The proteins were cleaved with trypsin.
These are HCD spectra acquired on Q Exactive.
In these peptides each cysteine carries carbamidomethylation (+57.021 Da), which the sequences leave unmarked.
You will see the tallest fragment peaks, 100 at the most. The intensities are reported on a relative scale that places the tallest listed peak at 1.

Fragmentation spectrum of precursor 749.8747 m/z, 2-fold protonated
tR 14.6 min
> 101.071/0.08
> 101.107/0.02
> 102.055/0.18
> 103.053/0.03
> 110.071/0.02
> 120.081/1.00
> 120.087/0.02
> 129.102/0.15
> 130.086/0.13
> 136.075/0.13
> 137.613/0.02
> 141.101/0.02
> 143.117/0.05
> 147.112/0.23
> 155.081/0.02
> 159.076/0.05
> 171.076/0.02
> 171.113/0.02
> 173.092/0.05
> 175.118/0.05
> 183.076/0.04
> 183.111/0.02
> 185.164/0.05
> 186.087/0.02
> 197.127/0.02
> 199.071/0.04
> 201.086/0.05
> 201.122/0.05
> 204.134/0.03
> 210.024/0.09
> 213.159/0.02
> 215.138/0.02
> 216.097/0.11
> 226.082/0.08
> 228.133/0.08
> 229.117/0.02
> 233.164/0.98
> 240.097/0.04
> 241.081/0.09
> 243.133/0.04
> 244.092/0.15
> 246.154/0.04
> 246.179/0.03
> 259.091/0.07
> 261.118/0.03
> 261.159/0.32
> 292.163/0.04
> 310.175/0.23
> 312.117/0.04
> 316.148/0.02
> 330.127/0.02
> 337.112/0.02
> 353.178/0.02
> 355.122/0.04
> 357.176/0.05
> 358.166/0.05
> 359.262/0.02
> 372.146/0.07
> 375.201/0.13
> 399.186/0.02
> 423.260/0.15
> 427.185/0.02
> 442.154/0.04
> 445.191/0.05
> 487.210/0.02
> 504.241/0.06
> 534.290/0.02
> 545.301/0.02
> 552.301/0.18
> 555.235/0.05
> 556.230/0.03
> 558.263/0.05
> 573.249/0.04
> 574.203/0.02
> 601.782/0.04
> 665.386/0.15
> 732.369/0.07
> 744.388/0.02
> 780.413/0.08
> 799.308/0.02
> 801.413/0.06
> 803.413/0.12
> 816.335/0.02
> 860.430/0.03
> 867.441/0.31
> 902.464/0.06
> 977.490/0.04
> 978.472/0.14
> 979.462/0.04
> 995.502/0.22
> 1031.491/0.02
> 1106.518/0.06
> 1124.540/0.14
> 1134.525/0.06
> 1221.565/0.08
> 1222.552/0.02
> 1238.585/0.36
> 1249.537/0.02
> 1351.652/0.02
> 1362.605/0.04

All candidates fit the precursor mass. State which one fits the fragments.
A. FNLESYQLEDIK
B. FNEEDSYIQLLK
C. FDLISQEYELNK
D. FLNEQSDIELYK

Choice D (FLNEQSDIELYK). Matched b and y fragment ions: 6 for A, 2 for B, 4 for C and 13 for D.

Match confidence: 99%
Interpreted peaks:
m/z 101.071: Q immonium
m/z 101.107: K immonium
m/z 102.055: E immonium
m/z 120.081: F immonium
m/z 129.102: y1-H2O
m/z 130.086: y1-NH3
m/z 136.075: Y immonium
m/z 147.112: y1
m/z 201.122: int. DI-CO
m/z 215.138: int. IE-CO
m/z 216.097: int. QS
m/z 226.082: int. NE-H2O
m/z 228.133: int. LN
m/z 229.117: int. DI
m/z 233.164: a2
m/z 243.133: int. IE
m/z 244.092: int. NE
m/z 261.159: b2
m/z 292.163: y2-H2O
m/z 310.175: y2
m/z 316.148: int. SDI
m/z 357.176: int. LNE
m/z 375.201: b3
m/z 423.260: y3
m/z 445.191: int. SDIE
m/z 504.241: b4
m/z 534.290: y4-H2O
m/z 552.301: y4
m/z 665.386: y5
m/z 780.413: y6
m/z 867.441: y7
m/z 977.490: y8-H2O
m/z 978.472: y8-NH3
m/z 995.502: y8
m/z 1124.540: y9
m/z 1221.565: y10-NH3
m/z 1238.585: y10